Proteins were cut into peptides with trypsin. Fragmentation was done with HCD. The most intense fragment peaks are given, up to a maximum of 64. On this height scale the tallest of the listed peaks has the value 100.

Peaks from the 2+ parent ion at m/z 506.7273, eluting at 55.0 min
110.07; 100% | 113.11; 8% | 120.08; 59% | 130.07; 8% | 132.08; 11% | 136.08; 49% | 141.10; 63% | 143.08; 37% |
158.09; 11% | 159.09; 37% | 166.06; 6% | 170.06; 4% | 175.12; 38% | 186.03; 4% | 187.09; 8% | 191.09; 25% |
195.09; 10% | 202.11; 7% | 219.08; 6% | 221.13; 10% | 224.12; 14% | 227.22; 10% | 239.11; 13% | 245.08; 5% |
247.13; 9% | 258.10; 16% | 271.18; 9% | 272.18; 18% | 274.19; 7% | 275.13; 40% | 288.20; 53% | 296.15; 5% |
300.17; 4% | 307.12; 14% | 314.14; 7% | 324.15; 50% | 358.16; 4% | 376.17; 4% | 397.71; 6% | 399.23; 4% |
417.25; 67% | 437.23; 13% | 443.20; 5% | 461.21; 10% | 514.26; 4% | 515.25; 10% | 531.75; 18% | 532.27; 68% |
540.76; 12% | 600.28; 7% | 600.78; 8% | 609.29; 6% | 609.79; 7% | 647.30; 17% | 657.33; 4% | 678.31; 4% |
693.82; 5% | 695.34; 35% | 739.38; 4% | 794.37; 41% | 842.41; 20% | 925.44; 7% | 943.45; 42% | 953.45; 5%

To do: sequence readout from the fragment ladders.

Given a precursor m/z of 506.7273 and a charge of 2+, the neutral mass equals 1011.440 Da.

For the y series, read from the C-terminus and start from water plus a proton (19.018):
y1 175.12: +156.10 = R
y2 274.19: +99.07 = V
y4 532.27: +258.08 = tentatively E + E
y5 647.30: +115.03 = D
y6 794.37: +147.07 = F
MH+ - last y ion: 218.08 = tentatively A + M(+15.99), or M + S, order unknown

What the steps support is [218.08 Da]FD[258.08 Da]VR; they leave the rest open.

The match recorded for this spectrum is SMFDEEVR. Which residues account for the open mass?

- SM: calculated 218.073, observed 218.08
- EE: calculated 258.085, observed 258.08
Peptide mass: 1011.433 Da (calculated).

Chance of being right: 98%
Peak identities:
ion	m/z
imm. F	120.08
y_1-NH3	158.09
y_1	175.12
a_2	191.09
b_2	219.08
y_2	274.19
internal EEV	358.16
y_4-H2O	514.26
y_4-NH3	515.25
y_4	532.27
y_5	647.30
y_6	794.37